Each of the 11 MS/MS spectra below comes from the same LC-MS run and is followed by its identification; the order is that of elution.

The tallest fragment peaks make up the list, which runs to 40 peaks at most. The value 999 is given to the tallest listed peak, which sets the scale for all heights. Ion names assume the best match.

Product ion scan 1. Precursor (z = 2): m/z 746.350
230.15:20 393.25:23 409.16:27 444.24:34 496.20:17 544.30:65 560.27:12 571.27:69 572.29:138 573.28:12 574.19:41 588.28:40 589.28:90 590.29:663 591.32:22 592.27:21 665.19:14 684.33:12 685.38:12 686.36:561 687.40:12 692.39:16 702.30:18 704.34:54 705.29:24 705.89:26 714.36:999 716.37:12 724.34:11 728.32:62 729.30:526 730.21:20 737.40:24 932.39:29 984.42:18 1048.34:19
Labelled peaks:
444.24: b2 +[+229.1629]-VD
932.39: b6
737.40: parent-H2O²⁺
Candidates, best first:
1) [+229.1629]-VDEETEHTM[+15.9949]R [highly likely, 90%]
Modified residues: a TMT 6/10/11-plex tag on the N-terminus and oxidation on M9

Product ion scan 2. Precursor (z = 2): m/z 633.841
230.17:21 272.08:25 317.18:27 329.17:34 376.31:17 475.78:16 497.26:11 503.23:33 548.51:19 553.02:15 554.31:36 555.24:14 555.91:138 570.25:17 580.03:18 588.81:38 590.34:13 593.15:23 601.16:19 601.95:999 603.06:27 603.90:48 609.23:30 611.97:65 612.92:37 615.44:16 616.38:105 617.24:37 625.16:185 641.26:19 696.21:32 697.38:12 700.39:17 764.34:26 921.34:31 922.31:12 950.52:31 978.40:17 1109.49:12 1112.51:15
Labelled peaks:
764.34: y5
950.52: y7 +GE
317.18: b1 +[+229.1629]-S
503.23: b3 +GE
593.15: y3-NH3
Candidates, best first:
1) [+229.1629]-SGEGPM[+15.9949]SK[+229.1629] [highly likely, 90%]
Modified residues: a TMT 6/10/11-plex tag on the N-terminus, oxidation on M6 and a TMT 6/10/11-plex tag on K8

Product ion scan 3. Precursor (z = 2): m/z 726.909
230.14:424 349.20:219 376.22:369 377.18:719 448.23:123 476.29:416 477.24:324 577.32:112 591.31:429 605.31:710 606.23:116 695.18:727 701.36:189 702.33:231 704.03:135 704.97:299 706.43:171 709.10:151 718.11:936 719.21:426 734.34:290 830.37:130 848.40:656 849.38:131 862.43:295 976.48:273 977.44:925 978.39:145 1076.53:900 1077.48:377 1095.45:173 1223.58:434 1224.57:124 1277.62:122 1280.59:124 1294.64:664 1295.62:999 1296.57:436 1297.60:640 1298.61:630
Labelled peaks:
376.22: y1 +K[+229.1629]
591.31: y3 +NT
848.40: y5 +EQ
977.44: y6 +E
1076.53: y7 +V
377.18: b1 +[+229.1629]-F
476.29: b2 +V
605.31: b3 +E
734.34: b4 +E
862.43: b5 +Q
976.48: b6 +N
701.36: y4-H2O
702.33: y4-NH3
830.37: y5-H2O
349.20: a1
448.23: a2
577.32: a3
718.11: parent-H2O²⁺
606.23: b3+i
849.38: y5+i
978.39: y6+i
Candidates, best first:
1) [+229.1629]-FVEEQNTK[+229.1629] [almost certain, 99%]
Modified residues: a TMT 6/10/11-plex tag on the N-terminus and a TMT 6/10/11-plex tag on K8

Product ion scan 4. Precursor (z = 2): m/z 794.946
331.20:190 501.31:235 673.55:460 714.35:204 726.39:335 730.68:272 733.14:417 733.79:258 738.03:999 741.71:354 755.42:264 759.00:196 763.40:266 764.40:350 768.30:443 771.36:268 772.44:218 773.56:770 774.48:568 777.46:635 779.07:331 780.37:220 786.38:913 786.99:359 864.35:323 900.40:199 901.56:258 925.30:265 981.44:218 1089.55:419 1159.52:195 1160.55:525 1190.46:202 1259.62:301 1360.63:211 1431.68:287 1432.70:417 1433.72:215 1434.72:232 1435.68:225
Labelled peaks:
1159.52: y12
331.20: b1 +[+229.1629]-T
501.31: b3 +VA
771.36: b7
900.40: b8 or y8-NH3
786.38: parent-H2O²⁺
Candidates, best first:
1) [+229.1629]-TVAGGGVETVSNLR [highly likely, 90%]
Modified residues: a TMT 6/10/11-plex tag on the N-terminus

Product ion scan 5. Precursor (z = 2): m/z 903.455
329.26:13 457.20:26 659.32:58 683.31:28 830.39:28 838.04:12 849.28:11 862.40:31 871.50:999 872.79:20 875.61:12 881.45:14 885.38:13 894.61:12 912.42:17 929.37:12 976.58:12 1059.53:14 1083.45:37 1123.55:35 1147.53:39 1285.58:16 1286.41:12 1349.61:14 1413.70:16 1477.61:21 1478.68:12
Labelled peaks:
457.20: y4
683.31: y6 +PE
830.39: y7 +F
1147.53: y10 +M[+15.9949]AV
1477.61: y14
329.26: b1 +[+229.1629]-V
659.32: b5
1123.55: b9
1349.61: b11 +PE
1478.68: y14+i
Candidates, best first:
1) [+229.1629]-VTGGDM[+15.9949]AVFPEGQPR [highly likely, 90%]
Modified residues: a TMT 6/10/11-plex tag on the N-terminus and oxidation on M6

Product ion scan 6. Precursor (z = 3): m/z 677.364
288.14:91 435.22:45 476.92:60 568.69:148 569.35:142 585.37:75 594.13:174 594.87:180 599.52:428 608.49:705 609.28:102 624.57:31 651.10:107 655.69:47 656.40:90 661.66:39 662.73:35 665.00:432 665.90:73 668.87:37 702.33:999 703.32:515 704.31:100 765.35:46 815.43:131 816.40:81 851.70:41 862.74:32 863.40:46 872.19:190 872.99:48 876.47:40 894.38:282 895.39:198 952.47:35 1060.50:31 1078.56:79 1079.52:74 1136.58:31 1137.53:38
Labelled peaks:
288.14: y2 +LR
702.33: y6
815.43: y7 +I
952.47: y8 +H
476.92: y8²⁺
1136.58: y10 +PS
568.69: y10²⁺
894.38: b6
1078.56: b8 +PS
608.49: b9²⁺ +H
665.00: b10²⁺ +I
872.19: b14²⁺
876.47: b6-H2O
1060.50: b8-H2O
599.52: b9-H2O²⁺
703.32: y6+i
816.40: y7+i
895.39: b6+i
Candidates, best first:
1) [+229.1629]-VTAYTEPSHIPSTELR [highly likely, 90%]
Modified residues: a TMT 6/10/11-plex tag on the N-terminus

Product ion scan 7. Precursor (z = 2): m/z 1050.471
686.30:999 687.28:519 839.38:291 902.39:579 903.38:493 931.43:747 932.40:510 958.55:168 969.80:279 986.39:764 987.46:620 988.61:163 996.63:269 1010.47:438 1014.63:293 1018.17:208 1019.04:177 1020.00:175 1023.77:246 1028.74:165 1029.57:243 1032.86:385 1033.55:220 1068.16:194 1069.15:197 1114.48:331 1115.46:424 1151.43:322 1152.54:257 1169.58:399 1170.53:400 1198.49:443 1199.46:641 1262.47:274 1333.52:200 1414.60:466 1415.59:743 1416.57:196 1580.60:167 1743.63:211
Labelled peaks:
686.30: y6
902.39: y8 +TD
1114.48: y10 +PD
839.38: b5
986.39: b6 +F
1198.49: b8 +PD
1414.60: b10 +TD
958.55: a6
687.28: y6+i
Candidates, best first:
1) [+229.1629]-QYC[+57.0215]SAFPDTDGYFGSR [highly likely, 90%]
Modified residues: a TMT 6/10/11-plex tag on the N-terminus and carbamidomethylation on C3

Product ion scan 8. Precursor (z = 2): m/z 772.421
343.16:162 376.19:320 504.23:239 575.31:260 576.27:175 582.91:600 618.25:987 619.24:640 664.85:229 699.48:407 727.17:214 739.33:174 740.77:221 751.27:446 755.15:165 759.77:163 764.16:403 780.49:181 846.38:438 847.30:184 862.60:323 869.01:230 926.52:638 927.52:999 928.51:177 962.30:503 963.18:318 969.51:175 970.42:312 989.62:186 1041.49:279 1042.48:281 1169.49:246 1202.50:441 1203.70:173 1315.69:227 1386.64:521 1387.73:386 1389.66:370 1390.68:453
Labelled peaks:
376.19: y1 +K[+229.1629]
504.23: y2 +Q
575.31: y3 +A
926.52: y6 +FGF
1041.49: y7 +D
343.16: b1 +[+229.1629]-I
618.25: b3 +C[+57.0215]D
969.51: b6 +FGF
Candidates, best first:
1) [+229.1629]-IC[+57.0215]DFGFAQK[+229.1629] [almost certain, 99%]
Modified residues: a TMT 6/10/11-plex tag on the N-terminus, carbamidomethylation on C2 and a TMT 6/10/11-plex tag on K9

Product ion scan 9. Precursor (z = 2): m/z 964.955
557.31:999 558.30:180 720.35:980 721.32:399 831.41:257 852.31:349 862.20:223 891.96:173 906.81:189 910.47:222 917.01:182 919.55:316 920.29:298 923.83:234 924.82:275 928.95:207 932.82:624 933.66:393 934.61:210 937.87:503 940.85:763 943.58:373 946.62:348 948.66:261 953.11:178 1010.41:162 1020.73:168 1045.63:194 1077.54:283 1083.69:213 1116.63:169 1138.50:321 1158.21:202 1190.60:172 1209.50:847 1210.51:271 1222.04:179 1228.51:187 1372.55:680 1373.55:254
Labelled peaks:
557.31: y5
720.35: y6 +Y
919.55: y9 +GAA
1077.54: y11 +GT
1190.60: y12 +L
852.31: b7
1010.41: b9 +GT
1138.50: b11 +GA
1209.50: b12 +A
1372.55: b13 +Y
558.30: y5+i
721.32: y6+i
1210.51: b12+i
1373.55: b13+i
Candidates, best first:
1) [+42.0106]-SM[+15.9949]DVTFLGTGAAYPSPTR [highly likely, 90%]
Modified residues: acetylation on the N-terminus and oxidation on M2

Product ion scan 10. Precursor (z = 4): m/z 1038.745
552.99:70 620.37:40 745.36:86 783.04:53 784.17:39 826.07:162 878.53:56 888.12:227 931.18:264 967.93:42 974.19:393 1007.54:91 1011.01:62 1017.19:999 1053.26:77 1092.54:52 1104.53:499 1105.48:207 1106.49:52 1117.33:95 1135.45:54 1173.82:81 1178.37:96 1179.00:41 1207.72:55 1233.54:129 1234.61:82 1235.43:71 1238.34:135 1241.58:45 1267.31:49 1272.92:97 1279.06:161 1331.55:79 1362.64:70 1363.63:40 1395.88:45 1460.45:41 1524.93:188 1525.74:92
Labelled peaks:
620.37: y6
878.53: y8 +EE
1007.54: y9 +E
1104.53: y10 +P
552.99: y10²⁺
1233.54: y11 +E
1362.64: y12 +E
1053.26: b16²⁺
1117.33: b17²⁺ +Q
745.36: b17³⁺
1173.82: b18²⁺ +L
1238.34: b19²⁺ +E
826.07: b19³⁺
1331.55: b21²⁺ +GE
1395.88: b22²⁺ +E
931.18: b22³⁺
1460.45: b23²⁺ +E
974.19: b23³⁺
1524.93: b24²⁺ +E
1017.19: b24³⁺
1135.45: b27³⁺ +PEE
1178.37: b28³⁺ +E
1279.06: b31³⁺ +STL
1207.72: b8-H2O
888.12: b13²⁺ or b21³⁺
1105.48: y10+i
1234.61: y11+i
1363.63: y12+i
Candidates, best first:
1) [+229.1629]-QELVNFHQDLLAHC[+57.0215]GIQLEGEEEEPEEESTLGSR [almost certain, 99%]
Modified residues: a TMT 6/10/11-plex tag on the N-terminus and carbamidomethylation on C14

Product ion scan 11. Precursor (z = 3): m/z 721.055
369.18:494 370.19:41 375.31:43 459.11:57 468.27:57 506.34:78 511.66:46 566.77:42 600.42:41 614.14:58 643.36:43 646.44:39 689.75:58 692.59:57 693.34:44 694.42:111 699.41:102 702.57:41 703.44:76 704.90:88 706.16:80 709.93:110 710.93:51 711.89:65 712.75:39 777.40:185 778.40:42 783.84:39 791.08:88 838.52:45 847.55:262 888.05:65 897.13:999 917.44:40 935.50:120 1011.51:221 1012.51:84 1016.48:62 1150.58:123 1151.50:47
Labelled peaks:
369.18: y3 +PPR
468.27: y4 +V
1011.51: y9
506.34: y9²⁺
777.40: b5
935.50: b7 +SA
1150.58: b9 +SQ
791.08: b13²⁺
847.55: b14²⁺ +L
897.13: b15²⁺ +V
783.84: y15-H2O²⁺
917.44: b7-H2O
566.77: b9-H2O²⁺
838.52: b14-H2O²⁺
888.05: b15-H2O²⁺
370.19: y3+i
778.40: b5+i
1012.51: y9+i
1151.50: b9+i
Candidates, best first:
1) [+229.1629]-SLM[+15.9949]TVSASQPFGELVPPR [highly likely, 90%]
Modified residues: a TMT 6/10/11-plex tag on the N-terminus and oxidation on M3

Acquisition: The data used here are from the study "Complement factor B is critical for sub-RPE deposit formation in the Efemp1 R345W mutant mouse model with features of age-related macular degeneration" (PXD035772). Sampled organism(s): Mus musculus. Proteins were digested with trypsin. MS/MS on Orbitrap Fusion Lumos, fragmentation by CID. Expect fragment mass errors of up to 0.5 m/z.